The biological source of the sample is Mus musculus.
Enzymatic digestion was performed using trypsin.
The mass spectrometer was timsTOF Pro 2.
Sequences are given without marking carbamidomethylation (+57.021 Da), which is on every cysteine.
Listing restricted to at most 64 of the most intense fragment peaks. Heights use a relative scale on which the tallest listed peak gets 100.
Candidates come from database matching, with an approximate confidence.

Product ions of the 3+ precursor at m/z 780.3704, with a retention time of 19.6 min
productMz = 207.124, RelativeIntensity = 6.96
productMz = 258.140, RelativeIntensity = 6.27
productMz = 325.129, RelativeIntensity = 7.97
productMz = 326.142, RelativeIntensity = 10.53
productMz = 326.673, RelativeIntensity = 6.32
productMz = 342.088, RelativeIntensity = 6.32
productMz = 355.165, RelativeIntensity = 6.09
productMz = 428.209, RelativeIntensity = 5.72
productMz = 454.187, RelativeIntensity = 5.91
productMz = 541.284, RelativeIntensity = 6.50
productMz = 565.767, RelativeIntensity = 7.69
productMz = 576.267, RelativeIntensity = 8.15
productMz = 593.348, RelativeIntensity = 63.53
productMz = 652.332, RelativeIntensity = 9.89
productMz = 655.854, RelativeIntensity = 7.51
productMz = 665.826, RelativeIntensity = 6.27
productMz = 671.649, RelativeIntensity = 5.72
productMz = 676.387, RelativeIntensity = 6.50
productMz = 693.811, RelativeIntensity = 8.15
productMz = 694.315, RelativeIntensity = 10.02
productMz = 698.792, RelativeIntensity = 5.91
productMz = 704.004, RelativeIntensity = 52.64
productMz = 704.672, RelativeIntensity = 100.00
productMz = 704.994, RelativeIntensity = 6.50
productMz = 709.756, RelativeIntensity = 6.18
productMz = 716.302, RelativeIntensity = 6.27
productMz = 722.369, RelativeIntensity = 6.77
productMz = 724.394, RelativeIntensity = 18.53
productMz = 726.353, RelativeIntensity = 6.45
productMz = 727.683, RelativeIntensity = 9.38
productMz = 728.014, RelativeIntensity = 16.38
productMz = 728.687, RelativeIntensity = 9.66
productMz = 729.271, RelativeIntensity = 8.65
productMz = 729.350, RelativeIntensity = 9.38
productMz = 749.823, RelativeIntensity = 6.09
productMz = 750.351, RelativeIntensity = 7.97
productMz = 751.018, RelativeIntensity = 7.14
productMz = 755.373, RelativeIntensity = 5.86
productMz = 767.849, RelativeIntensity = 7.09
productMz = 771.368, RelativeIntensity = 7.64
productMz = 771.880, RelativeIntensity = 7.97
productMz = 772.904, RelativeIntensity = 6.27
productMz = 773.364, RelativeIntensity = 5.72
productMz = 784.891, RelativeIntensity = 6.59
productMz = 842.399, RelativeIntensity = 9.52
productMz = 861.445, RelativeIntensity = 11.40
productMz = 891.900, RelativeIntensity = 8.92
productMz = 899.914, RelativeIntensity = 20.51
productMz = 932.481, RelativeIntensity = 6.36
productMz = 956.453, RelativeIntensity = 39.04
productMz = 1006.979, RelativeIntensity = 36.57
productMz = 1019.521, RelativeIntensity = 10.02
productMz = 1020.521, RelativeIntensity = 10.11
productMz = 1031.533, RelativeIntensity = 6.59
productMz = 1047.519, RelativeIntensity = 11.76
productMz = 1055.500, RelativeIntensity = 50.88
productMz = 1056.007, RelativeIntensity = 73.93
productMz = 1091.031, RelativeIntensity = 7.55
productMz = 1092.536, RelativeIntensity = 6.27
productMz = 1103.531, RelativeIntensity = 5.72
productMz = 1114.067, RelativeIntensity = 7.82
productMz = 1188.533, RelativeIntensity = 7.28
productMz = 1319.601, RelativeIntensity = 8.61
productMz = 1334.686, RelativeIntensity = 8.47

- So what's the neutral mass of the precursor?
  From (m/z − 1.00728) × 3 we get 2338.089 Da.

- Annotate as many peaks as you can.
  593.348: y(5), 724.394: y(6), 861.445: y(7), 932.481: y(8), 1019.521: y(9), 655.854: y(11)²⁺, 784.891: y(13)²⁺, 842.399: y(14)²⁺, 899.914: y(15)²⁺, 956.453: y(16)²⁺, 1006.979: y(17)²⁺, 1055.500: y(18)²⁺, 704.004: y(18)³⁺, 1091.031: y(19)²⁺, 727.683: y(19)³⁺, 428.209: b(5), 728.014: y(19)³⁺ 13C, 1020.521: y(9) 13C, 1056.007: y(18)²⁺ 13C

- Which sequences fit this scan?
  ASAPTLDDEEKYSAHMPAHLR (99%)